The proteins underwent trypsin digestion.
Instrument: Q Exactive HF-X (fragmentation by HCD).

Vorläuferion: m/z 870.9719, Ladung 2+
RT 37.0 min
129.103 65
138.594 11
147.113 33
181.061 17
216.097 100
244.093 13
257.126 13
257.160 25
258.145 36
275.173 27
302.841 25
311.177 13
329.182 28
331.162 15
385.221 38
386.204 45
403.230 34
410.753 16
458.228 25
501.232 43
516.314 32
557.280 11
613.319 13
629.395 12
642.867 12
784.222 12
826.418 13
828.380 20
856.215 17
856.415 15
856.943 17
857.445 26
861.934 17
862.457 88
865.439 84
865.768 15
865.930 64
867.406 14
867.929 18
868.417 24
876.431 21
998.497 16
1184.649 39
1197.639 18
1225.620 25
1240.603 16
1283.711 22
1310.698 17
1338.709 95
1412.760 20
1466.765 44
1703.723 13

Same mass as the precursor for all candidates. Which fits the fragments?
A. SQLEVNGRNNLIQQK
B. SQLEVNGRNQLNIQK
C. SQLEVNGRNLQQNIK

A, namely SQLEVNGRNNLIQQK. Matched b and y fragment ions: 16 for A, 10 for B and 8 for C.

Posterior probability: 99%
Explained peaks: 129.103 [y1-H2O] | 147.113 [y1] | 216.097 [b2] | 257.126 [internal-QQ] | 257.160 [y2-H2O] | 258.145 [y2-NH3] | 275.173 [y2] | 311.177 [b3-H2O] | 329.182 [b3] | 385.221 [y3-H2O] | 386.204 [y3-NH3] | 403.230 [y3] | 458.228 [b4] | 516.314 [y4] | 613.319 [b11 2+] | 629.395 [y5] | 862.457 [precursor-NH3 2+] | 998.497 [b9] | 1184.649 [y10] | 1197.639 [a11] | 1225.620 [b11] | 1283.711 [y11] | 1338.709 [b12] | 1412.760 [y12] | 1466.765 [b13]